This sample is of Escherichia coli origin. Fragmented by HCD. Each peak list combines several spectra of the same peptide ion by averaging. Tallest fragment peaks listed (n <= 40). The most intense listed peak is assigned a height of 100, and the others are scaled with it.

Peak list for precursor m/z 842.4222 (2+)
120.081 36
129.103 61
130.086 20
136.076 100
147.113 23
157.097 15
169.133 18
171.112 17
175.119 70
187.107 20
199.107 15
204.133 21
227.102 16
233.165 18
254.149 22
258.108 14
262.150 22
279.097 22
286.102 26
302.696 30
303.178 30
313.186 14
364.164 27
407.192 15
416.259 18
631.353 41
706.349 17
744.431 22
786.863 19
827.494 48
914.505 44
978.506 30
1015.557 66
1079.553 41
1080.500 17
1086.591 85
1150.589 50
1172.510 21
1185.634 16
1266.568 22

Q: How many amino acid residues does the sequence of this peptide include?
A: 15 residues long.

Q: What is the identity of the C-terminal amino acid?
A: R (arginine).

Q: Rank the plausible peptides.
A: VGYDVATSM(ox)ISQLQR
Match confidence: firm

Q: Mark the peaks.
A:
129.10 → a2
136.08 → imm Y
157.10 → b2
171.11 → int. VA
175.12 → y1
279.10 → int. YD
303.18 → y2
416.26 → y3
631.35 → y5
744.43 → y6
914.51 → y8-CH4SO
978.51 → y8
1015.56 → y9-CH4SO
1079.55 → y9
1086.59 → y10-CH4SO
1150.59 → y10